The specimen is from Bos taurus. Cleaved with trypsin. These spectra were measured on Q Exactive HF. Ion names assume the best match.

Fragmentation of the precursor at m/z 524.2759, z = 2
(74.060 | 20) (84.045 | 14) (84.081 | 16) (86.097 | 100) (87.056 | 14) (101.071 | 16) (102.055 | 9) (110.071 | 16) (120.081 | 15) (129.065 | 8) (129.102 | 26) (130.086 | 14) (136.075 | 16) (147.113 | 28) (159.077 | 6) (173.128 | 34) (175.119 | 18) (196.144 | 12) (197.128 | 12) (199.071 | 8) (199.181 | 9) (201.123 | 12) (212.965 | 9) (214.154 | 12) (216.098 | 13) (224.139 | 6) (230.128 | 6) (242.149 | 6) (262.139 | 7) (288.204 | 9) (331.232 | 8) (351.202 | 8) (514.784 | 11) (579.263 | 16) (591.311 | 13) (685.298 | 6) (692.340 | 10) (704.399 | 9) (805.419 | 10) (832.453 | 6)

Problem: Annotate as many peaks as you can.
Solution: y1 147.113, y3 331.232, y5 591.311, y6 704.399, y7 832.453, b2 216.098, y1-H2O 129.102, y1-NH3 130.086, b2-NH3 199.071, a1 74.060, imm. E-H2O 84.045, imm. K-NH3 84.081, imm. L/I 86.097, imm. N 87.056, imm. Q 101.071, imm. E 102.055

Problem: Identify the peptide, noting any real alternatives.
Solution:
- TNQLMEALK	strong, 90%